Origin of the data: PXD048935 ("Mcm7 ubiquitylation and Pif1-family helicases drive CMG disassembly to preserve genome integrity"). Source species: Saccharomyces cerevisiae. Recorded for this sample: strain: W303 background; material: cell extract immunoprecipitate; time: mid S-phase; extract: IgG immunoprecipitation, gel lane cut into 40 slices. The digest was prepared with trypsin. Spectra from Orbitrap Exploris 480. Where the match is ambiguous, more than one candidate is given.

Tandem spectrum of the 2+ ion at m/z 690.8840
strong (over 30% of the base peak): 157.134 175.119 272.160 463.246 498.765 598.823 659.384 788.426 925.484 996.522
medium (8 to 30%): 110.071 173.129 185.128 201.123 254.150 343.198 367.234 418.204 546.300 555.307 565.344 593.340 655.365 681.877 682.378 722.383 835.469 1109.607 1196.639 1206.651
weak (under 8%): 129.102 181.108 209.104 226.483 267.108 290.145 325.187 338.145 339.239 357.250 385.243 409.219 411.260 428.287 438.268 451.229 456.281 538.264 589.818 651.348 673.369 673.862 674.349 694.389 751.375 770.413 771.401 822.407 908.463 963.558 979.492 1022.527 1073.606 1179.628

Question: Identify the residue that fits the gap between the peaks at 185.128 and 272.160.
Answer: The two peaks differ by 87.032; this matches serine (S), residue mass 87.032.

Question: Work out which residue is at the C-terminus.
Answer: R, that is, arginine.

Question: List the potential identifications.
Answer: ALSLAHELKQDR
Confidence: near certain, 99%
Alternatives: -

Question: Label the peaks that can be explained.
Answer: H immonium at 110.071 | a2 at 157.134 | int. LS-CO at 173.129 | y1 at 175.119 | int. AH-CO at 181.108 | b2 at 185.128 | int. LS at 201.123 | int. AH at 209.104 | b3-H2O at 254.150 | int. HE at 267.108 | b3 at 272.160 | y2 at 290.145 | int. AHE at 338.145 | a4 at 357.250 | b4-H2O at 367.234 | b4 at 385.243 | int. SLAH at 409.219 | y3 at 418.204 | a5 at 428.287 | b5-H2O at 438.268 | int. LAHE at 451.229 | b5 at 456.281 | y7++ at 463.246 | y8++ at 498.765 | y4 at 546.300 | y9++ at 555.307 | a6 at 565.344 | y10-H2O++ at 589.818 | b6 at 593.340 | y10++ at 598.823 | y11++ at 655.365 | y5 at 659.384 | prec-H2O++ at 681.877 | prec-H2O++ isotope at 682.378 | a7 at 694.389 | b7 at 722.383 | y6-H2O at 770.413 | y6-NH3 at 771.401 | y6 at 788.426 | b8 at 835.469 | y7-NH3 at 908.463 | y7 at 925.484 | b9 at 963.558 | y8-NH3 at 979.492 | y8 at 996.522 | b10-H2O at 1073.606 | y9 at 1109.607 | y10 at 1196.639 | b11 at 1206.651